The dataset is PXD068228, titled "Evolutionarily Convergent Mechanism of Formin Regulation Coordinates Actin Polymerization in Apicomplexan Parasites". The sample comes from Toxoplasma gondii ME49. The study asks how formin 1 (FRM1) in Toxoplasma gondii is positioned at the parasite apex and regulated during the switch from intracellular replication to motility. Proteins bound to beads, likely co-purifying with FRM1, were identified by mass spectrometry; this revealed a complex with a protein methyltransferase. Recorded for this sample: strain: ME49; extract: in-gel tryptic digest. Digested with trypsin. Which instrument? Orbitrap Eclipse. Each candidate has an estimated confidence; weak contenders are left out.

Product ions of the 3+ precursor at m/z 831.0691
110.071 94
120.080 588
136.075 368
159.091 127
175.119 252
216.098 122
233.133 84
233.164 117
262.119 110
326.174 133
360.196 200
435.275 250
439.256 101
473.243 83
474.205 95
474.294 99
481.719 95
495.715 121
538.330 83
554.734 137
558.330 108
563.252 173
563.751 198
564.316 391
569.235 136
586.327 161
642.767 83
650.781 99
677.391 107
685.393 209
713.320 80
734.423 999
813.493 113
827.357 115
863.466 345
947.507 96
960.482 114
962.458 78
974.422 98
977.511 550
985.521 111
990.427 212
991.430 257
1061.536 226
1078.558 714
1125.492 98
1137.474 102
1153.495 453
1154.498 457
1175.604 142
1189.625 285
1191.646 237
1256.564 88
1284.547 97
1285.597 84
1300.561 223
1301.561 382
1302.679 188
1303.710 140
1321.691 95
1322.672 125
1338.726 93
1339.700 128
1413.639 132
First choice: FNWQHNYYFLTNEGIEFLR (99%)
Modified residues: none | Formula: C119H159N29O31 | Calculated monoisotopic mass: 2490.1757 Da | Precursor mass error: +3.9 ppm | Share of listed intensity explained: 64% | Bonds covered: 13 of 18 | Protein: Ribosomal protein RPS10 (RPS10, A0A125YIP8) | Residues: 67-85 | Organism: Toxoplasma gondii | Measured neutral mass: 2490.185 Da | Stretches of unproven order: F1-N2, W3-H5, G14-I15, F17-L18
Interpreted peaks:
| m/z | ion |
|---|---|
| 110.071 | imm(H) |
| 120.080 | imm(F) |
| 136.075 | imm(Y) |
| 159.091 | imm(W) |
| 175.119 | y(1) |
| 216.098 | TN internal |
| 262.119 | b(2) |
| 435.275 | y(3) |
| 474.205 | YYF internal |
| 495.715 | b(7)++ |
| 564.316 | y(4) |
| 650.781 | b(9)++ |
| 713.320 | b(5) |
| 734.423 | y(6) |
| 827.357 | b(6) |
| 863.466 | y(7) |
| 960.482 | y(8)-NH3 |
| 977.511 | y(8) |
| 990.427 | b(7) |
| 991.430 | b(7) M+1 |
| 1061.536 | y(9)-NH3 |
| 1078.558 | y(9) |
| 1125.492 | a(8) |
| 1153.495 | b(8) |
| 1154.498 | b(8) M+1 |
| 1191.646 | y(10) |
| 1300.561 | b(9) |
| 1321.691 | y(11)-NH3 |
| 1338.726 | y(11) |
| 1413.639 | b(10) |